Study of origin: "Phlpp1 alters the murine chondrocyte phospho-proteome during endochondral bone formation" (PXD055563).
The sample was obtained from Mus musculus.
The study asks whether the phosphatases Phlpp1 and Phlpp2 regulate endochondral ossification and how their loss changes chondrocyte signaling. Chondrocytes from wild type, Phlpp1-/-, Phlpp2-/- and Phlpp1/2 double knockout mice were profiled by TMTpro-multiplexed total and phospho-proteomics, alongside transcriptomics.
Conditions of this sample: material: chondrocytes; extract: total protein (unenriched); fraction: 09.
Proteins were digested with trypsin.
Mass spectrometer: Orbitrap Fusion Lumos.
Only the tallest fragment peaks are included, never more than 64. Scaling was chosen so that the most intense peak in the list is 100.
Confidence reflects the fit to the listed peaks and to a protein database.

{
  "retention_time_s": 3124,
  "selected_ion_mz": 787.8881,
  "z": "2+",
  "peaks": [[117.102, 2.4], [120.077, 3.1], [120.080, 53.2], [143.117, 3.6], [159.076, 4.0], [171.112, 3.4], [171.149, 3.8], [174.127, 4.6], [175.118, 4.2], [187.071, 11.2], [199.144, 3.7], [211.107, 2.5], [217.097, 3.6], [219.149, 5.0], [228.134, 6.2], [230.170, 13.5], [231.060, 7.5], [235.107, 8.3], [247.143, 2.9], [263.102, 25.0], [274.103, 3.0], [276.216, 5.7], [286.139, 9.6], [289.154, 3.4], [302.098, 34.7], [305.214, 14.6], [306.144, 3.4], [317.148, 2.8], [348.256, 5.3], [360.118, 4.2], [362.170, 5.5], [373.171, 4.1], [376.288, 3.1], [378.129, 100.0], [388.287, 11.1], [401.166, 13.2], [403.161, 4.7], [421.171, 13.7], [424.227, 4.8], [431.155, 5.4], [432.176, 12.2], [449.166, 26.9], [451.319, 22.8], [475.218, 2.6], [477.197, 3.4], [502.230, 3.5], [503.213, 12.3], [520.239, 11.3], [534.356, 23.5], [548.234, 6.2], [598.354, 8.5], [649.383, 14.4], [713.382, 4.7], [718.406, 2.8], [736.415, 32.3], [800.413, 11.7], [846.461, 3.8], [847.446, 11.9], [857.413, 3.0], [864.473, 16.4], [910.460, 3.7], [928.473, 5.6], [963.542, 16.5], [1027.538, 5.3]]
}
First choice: FDDAVVQSDM[Oxidation]K[TMTpro] (near certain)
PTMs: oxidation on M10 and a TMTpro tag on K11; Monoisotopic mass: 1573.7619 Da; Error: -0.1 ppm; Taxon: Mus musculus
Assignments:
378.129 → b3
120.080 → immonium F
302.098 → internal DDA
736.415 → y4-CH4SO
449.166 → b4
263.102 → b2
534.356 → y2-CH4SO
451.319 → y1
963.542 → y6-CH4SO
864.473 → y5-CH4SO
305.214 → cleaved tag
649.383 → y3-CH4SO
421.171 → a4
401.166 → internal DDAV
800.413 → y4
520.239 → a5
187.071 → internal DA
286.139 → internal DAV
598.354 → y2
235.107 → a2
231.060 → internal DD
548.234 → b5
228.134 → internal VQ
928.473 → y5
431.155 → b4-H2O
1027.538 → y6
713.382 → y3
360.118 → b3-H2O
159.076 → internal DA-CO
171.149 → internal VV-CO
199.144 → internal VV
910.460 → y5-H2O
143.117 → internal AV-CO
171.112 → internal AV